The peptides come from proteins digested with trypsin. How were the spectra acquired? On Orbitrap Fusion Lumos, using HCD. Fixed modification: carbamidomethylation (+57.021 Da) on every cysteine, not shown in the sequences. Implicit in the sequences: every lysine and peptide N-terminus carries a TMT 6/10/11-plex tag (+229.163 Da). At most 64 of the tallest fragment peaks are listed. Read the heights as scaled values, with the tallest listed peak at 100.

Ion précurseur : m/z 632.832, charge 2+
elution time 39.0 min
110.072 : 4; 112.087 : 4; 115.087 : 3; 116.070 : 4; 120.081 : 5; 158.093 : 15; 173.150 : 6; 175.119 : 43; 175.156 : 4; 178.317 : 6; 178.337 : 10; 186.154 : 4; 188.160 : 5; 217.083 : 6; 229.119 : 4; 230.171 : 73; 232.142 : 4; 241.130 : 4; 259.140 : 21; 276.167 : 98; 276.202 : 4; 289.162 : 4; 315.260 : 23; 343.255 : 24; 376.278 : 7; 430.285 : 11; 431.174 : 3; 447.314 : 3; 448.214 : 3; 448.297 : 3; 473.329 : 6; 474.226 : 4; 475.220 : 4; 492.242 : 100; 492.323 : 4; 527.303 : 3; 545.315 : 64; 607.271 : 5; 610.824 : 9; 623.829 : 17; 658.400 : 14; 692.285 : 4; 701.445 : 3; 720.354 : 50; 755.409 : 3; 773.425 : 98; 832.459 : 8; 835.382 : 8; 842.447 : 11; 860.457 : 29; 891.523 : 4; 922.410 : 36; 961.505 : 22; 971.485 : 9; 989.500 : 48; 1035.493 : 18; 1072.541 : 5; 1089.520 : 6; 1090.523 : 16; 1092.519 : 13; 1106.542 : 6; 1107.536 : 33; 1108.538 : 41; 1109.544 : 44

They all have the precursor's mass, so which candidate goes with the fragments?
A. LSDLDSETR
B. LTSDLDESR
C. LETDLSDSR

Choice A (LSDLDSETR). Matching the b and y ions to the spectrum gives 14 for A, 3 for B and 3 for C.

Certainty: high
Fragment assignments:
y4	492.242
y2	276.167
b5	773.425
intact tag	230.171
b3	545.315
y6	720.354
b7	989.500
y1	175.119
y8	922.410
b6	860.457
b1	343.255
a1	315.260
a7	961.505
y2-NH3	259.140
prec-H2O 2+	623.829
y1-NH3	158.093
b4	658.400
b2	430.285
b6-H2O	842.447
b7-H2O	971.485
y7	835.382
a6	832.459
int(SE)	217.083
y5	607.271
b8-H2O	1072.541
int(DL)	229.119
y4-NH3	475.220
imm. R-NH3	112.087
b3-H2O	527.303
b5-H2O	755.409